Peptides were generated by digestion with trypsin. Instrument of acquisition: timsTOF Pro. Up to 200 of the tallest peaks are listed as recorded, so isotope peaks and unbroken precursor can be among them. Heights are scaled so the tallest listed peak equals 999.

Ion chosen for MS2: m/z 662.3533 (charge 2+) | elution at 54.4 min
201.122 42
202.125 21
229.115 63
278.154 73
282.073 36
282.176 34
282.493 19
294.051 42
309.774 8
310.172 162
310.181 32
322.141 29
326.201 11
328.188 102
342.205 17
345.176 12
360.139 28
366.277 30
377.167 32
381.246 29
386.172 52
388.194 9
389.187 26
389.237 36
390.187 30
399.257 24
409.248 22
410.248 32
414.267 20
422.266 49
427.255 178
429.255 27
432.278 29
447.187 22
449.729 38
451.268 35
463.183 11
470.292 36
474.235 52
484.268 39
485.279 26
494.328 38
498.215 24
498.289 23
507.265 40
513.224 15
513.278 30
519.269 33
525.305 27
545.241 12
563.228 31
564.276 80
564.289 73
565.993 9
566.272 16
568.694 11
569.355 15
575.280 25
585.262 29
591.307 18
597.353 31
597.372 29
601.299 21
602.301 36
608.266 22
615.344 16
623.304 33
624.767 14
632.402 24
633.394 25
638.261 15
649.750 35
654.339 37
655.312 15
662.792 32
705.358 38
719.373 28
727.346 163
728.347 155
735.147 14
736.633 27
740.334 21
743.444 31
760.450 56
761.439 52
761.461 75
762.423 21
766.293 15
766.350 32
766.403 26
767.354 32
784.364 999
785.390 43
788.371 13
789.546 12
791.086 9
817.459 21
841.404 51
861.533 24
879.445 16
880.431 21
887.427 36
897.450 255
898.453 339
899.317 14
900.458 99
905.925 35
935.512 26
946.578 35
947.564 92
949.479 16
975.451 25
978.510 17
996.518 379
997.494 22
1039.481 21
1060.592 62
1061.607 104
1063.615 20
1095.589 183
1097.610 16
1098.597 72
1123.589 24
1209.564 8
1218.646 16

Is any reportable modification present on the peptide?
No, none.

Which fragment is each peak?
201.122 (a2) | 229.115 (b2) | 278.154 (y2) | 310.172 (b3-H2O) | 322.141 (internal YGT) | 328.188 (b3) | 389.187 (y3-NH3) | 399.257 (a4) | 409.248 (b4-H2O) | 427.255 (b4) | 507.265 (y4) | 564.276 (y5) | 597.353 (b6) | 727.346 (y6) | 728.347 (y6 13C) | 766.350 (y7-H2O) | 767.354 (y7-H2O 13C) | 784.364 (y7) | 879.445 (y8-H2O) | 880.431 (y8-NH3) | 897.450 (y8) | 978.510 (y9-H2O) | 996.518 (y9) | 1095.589 (y10)

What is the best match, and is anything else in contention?
EVVVIGYGTQMK
Estimated confidence: 0.99
Next best: -

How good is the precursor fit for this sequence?
Since the calculated m/z is 662.3525, the error works out to +1.2 ppm.